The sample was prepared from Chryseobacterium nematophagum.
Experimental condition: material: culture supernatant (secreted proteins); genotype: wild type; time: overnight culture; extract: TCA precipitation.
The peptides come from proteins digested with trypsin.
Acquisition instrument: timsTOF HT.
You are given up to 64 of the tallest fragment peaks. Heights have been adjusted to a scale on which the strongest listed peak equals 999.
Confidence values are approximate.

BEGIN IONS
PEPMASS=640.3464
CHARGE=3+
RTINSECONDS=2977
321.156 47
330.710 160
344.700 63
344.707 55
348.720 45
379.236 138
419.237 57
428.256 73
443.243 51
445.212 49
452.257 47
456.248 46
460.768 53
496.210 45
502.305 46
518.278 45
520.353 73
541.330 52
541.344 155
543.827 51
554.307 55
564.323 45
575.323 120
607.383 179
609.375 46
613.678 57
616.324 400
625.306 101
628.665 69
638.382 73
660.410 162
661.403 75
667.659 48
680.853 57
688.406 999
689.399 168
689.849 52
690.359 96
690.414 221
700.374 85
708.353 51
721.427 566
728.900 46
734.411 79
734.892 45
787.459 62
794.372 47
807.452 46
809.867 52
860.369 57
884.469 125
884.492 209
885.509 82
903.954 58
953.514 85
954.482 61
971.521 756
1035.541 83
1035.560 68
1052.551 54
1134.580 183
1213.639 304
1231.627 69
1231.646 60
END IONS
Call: LKGELFPYSYNSFIIK (confident)
Calculated mass: 1918.0240 Da; Explained intensity: 58%; Source protein: Serine hydrolase (D1632_05160, A0A3M7LEA2); Organism: Chryseobacterium nematophagum
Ion assignments:
mz,ion
344.707,b6++
428.256,b4
518.278,b9++
520.353,y4
541.330,b5
607.383,y5
616.324,y10++
660.410,a6
680.853,y11-H2O++
688.406,b6
689.849,y11++
721.427,y6
884.492,y7
953.514,y8-H2O
954.482,y8-NH3
971.521,y8
1035.560,b9
1134.580,y9
1213.639,y10-H2O
1231.627,y10